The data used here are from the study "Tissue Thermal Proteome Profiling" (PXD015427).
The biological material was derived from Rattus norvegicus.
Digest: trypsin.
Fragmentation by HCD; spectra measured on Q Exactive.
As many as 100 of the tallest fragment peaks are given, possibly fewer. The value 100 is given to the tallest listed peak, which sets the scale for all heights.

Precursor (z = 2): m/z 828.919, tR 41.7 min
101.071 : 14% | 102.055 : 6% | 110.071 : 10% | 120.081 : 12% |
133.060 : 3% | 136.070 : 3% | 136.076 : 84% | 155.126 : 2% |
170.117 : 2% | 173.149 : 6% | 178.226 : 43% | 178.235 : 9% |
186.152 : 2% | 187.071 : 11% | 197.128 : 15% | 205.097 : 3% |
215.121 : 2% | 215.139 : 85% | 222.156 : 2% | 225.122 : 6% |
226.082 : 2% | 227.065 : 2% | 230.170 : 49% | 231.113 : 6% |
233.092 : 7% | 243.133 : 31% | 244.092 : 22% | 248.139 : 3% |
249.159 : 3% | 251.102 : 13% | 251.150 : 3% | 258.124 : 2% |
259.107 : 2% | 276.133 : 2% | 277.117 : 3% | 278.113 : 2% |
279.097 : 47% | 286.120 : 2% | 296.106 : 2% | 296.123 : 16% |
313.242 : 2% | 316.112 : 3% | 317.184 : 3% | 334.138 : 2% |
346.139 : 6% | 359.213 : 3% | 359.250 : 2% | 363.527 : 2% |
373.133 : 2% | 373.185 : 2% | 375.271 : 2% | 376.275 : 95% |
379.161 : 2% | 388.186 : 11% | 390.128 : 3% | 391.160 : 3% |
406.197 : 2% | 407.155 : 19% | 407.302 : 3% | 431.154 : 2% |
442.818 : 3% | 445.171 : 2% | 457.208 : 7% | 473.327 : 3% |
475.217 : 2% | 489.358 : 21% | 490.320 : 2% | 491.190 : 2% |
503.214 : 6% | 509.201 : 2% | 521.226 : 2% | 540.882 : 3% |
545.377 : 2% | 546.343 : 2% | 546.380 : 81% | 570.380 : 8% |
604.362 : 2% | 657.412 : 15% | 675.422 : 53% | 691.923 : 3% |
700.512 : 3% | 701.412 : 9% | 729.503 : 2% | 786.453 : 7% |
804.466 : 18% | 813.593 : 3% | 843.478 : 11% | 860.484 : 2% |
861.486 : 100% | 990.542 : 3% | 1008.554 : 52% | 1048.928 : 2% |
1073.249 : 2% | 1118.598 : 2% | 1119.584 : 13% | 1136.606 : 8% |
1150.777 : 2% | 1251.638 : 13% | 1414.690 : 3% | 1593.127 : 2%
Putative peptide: EIYDQFGEEGLK[+229.1629] (0.99)
Mods: a TMT 6/10/11-plex tag on K12
Elemental formula: C72[13C]4H114N15[15N]O25
Calculated monoisotopic mass: 1655.8246 Da
Explained intensity: 79%
Cleavages seen: 10 of 11
Protein match: DnaJ (Hsp40) homolog, subfamily B, member 4 (Dnajb4, A0A9K3Y755)
Protein positions: 62-73
Protein's organism: Rattus norvegicus
Precursor neutral mass: 1655.823 Da
Order taken from the database: E1-I2
Explained peaks: 101.071 [immonium Q], 102.055 [a1], 120.081 [immonium F], 136.076 [immonium Y], 187.071 [int GE], 205.097 [int FG], 215.139 [a2], 225.122 [b2-H2O], 230.170 [whole tag], 243.133 [b2], 244.092 [int DQ], 248.139 [int QF-CO], 251.102 [int YD-CO], 276.133 [int QF], 279.097 [int YD], 316.112 [int GEE], 334.138 [int FGE], 359.250 [y1-NH3], 373.133 [int GEEG], 376.275 [y1], 388.186 [b3-H2O], 391.160 [int DQF], 406.197 [b3], 407.155 [int YDQ], 489.358 [y2], 503.214 [b4-H2O], 521.226 [b4], 546.380 [y3], 657.412 [y4-H2O], 675.422 [y4], 786.453 [y5-H2O], 804.466 [y5], 843.478 [y6-H2O], 861.486 [y6], 990.542 [y7-H2O], 1008.554 [y7], 1118.598 [y8-H2O], 1119.584 [y8-NH3], 1136.606 [y8], 1251.638 [y9], 1414.690 [y10]